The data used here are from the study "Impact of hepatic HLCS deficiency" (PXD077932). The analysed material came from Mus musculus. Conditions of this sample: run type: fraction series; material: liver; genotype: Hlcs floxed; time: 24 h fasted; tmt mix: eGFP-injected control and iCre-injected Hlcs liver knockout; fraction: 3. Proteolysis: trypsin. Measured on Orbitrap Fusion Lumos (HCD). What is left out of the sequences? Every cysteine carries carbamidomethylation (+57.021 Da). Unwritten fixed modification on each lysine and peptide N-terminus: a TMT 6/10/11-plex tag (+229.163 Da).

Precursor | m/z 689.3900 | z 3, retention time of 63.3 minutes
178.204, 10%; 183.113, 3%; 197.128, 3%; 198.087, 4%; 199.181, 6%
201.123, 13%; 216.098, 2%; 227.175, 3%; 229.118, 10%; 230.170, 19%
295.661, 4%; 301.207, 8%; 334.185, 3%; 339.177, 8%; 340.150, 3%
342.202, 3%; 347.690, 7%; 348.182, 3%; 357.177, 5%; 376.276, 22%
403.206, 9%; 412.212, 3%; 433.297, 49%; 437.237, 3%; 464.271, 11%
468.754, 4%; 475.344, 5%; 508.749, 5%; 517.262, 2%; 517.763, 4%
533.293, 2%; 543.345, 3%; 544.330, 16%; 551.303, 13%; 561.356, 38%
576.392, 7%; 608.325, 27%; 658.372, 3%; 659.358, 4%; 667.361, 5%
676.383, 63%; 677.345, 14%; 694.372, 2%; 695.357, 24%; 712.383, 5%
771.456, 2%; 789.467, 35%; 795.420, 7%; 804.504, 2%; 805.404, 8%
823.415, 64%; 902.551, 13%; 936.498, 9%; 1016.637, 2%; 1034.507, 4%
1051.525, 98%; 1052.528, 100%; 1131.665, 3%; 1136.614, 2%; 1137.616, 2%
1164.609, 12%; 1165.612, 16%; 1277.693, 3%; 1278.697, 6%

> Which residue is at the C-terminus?
Lysine [K].

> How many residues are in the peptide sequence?
15 residues.

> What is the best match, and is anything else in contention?
AYSGSQIDILIDQGK (0.99)

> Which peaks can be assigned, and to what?
198.087 internal SQ-H2O | 199.181 internal IL-CO | 201.123 internal ID-CO | 216.098 internal SQ | 227.175 internal IL | 229.118 internal ID | 230.170 whole tag | 301.207 b1 | 342.202 internal IDI | 357.177 internal QID | 376.276 y1 | 433.297 y2 | 464.271 b2 | 533.293 b3-H2O | 543.345 y3-H2O | 544.330 y3-NH3 | 551.303 b3 | 561.356 y3 | 608.325 b4 | 658.372 y4-H2O | 659.358 y4-NH3 | 667.361 a5 | 676.383 y4 | 677.345 b5-H2O | 695.357 b5 | 771.456 y5-H2O | 789.467 y5 | 795.420 a6 | 805.404 b6-H2O | 823.415 b6 | 902.551 y6 | 936.498 b7 | 1034.507 b8-NH3 | 1051.525 b8 | 1052.528 b8 isotope | 1136.614 a9 | 1137.616 a9 isotope | 1164.609 b9 | 1165.612 b9 isotope | 1277.693 b10